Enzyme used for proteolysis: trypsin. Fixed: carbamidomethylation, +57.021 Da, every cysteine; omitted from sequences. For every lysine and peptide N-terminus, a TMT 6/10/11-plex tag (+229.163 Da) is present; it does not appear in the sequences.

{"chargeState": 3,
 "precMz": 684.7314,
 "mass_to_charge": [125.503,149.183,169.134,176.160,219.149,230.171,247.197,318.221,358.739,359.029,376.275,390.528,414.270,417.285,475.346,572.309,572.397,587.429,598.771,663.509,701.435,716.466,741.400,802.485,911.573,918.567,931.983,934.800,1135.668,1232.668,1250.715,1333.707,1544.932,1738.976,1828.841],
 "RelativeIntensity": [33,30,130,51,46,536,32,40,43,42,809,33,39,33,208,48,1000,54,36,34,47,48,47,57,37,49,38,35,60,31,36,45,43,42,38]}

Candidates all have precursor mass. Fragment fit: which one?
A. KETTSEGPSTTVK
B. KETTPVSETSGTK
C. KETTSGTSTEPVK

C fits best. Tally of matched b and y ions: 6 for A, 5 for B and 10 for C.

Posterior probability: 99%
Ion assignments: 376.275 y1, 475.346 y2, 572.397 y3, 701.435 y4, 802.485 y5, 587.429 b1, 716.466 b2, 358.739 b2^2, 918.567 b4, 1250.715 b8, 230.171 tag ion